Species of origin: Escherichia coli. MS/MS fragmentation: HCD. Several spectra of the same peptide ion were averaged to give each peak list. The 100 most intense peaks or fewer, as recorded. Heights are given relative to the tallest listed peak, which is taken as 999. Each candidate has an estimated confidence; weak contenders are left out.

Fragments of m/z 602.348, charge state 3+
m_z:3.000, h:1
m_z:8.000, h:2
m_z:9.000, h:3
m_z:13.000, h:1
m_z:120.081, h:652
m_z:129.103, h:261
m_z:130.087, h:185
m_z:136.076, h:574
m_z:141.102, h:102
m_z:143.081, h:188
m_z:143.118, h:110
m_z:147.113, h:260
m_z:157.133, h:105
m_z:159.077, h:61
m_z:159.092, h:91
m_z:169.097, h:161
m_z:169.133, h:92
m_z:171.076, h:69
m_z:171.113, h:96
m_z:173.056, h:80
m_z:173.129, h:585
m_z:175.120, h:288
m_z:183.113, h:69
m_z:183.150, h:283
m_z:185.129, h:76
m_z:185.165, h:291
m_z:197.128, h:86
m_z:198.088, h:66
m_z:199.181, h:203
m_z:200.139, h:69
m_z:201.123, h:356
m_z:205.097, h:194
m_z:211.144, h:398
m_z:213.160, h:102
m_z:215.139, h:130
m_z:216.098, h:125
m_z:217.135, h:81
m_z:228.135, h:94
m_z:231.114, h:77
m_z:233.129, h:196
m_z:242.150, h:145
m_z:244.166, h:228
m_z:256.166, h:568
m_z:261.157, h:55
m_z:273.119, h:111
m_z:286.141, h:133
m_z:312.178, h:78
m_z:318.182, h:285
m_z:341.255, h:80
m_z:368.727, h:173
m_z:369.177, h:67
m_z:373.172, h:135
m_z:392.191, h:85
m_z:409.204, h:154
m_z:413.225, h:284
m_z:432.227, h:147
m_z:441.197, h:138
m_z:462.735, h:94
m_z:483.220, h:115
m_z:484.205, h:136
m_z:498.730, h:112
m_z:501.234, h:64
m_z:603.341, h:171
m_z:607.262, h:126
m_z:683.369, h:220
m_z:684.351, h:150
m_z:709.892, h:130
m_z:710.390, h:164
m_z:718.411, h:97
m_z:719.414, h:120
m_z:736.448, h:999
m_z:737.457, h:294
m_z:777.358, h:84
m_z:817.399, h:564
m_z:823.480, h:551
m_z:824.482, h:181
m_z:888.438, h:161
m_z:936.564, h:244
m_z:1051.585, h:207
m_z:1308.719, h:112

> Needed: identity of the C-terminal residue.
Arginine, written R.

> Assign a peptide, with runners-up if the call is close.
AALIQSGLDLSPIITHR [0.99]

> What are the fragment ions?
143.081 [b2], 175.120 [y1], 256.166 [b3], 273.119 [internal QSG], 286.141 [internal GLD], 312.178 [y2], 368.727 [y6++], 373.172 [internal SGLD], 413.225 [y3], 709.892 [y13-H2O++], 710.390 [y13-NH3++], 719.414 [y6-NH3], 736.448 [y6], 737.457 [y6 isotope], 823.480 [y7], 824.482 [y7 isotope], 936.564 [y8], 1051.585 [y9], 1308.719 [y12]

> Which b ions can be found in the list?
b2 and b3.

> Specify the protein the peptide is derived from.
L-threonine 3-dehydrogenase (tdh, P07913), residues 299 to 315.

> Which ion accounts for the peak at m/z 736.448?
m/z 736.448 corresponds to y6, i.e. the last 6 residues (PIITHR), charge 1+.

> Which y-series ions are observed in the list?
y1, y2, y3, y6, y7, y8, y9 and y12.